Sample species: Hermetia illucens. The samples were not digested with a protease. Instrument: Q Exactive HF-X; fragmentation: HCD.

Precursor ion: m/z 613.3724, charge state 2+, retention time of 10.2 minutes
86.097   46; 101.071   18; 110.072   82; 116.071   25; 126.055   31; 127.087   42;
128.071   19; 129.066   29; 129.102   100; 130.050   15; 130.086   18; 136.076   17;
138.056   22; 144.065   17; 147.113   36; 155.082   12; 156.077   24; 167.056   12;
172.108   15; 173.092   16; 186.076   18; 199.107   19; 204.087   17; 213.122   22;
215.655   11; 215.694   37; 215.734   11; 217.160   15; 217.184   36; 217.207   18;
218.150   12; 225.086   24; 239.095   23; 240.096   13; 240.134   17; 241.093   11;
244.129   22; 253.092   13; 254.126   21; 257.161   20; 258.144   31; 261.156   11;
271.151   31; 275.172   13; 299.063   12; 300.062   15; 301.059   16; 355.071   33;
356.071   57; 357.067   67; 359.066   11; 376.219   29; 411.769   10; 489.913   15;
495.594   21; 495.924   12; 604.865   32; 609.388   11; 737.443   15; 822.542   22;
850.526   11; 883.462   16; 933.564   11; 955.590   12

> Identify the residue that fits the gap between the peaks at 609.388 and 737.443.
Observed difference: 128.055. Matching residue: glutamine (Q). Residue mass: 128.059.

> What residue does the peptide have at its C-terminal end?
K (lysine).

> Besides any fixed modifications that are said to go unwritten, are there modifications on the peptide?
No, none.

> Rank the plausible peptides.
NRPKIQITQK - near certain, 99%

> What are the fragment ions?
[(147.113, "y1+"), (275.172, "y2+"), (376.219, "y3+"), (955.590, "y8+"), (271.151, "b2+"), (609.388, "b5+"), (737.443, "b6+"), (850.526, "b7+"), (129.102, "y1-H2O+"), (130.086, "y1-NH3+"), (257.161, "y2-H2O+"), (258.144, "y2-NH3+"), (254.126, "b2-NH3+"), (933.564, "b8-H2O+"), (604.865, "p-NH3++"), (86.097, "immonium L/I"), (101.071, "immonium Q")]